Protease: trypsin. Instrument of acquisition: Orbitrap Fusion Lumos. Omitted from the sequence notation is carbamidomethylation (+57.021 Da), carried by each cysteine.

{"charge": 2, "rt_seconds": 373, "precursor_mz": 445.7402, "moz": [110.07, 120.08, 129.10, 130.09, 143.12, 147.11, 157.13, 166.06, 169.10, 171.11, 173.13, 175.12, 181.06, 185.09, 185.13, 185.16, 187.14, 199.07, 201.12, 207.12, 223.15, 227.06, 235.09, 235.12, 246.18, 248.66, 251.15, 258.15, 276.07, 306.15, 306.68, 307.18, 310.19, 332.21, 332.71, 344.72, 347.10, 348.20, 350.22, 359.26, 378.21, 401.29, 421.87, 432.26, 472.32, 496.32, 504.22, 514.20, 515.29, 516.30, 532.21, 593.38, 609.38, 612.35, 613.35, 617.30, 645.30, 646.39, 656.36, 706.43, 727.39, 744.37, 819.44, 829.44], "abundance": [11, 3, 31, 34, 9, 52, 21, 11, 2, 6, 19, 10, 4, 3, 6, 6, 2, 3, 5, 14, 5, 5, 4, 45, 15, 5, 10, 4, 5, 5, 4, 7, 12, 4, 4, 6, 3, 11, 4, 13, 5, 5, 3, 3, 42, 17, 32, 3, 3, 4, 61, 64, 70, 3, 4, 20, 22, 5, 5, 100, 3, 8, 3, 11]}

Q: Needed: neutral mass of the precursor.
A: The expression (m/z − 1.00728) × 2 evaluates to 889.466 Da.

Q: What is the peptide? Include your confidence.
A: [Gln->pyro-Glu]-QDAPHLVK (confidence 0.99)

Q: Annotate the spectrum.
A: 147.11 y1, 246.18 y2, 359.26 y3, 496.32 y4, 248.66 y4^2, 593.38 y5, 332.71 y6^2, 227.06 b2, 532.21 b5, 645.30 b6, 744.37 b7, 129.10 y1-H2O, 130.09 y1-NH3, 514.20 b5-H2O, 199.07 a2, 504.22 a5, 617.30 a6, 348.20 internal PHL, 110.07 Imm-H

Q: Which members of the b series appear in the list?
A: b2, b5, b6 and b7.

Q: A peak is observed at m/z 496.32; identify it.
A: At m/z 496.32: y4, corresponding to the last 4 residues (HLVK), charge 1+.

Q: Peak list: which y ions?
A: y1, y2, y3, y4, y5 and y6.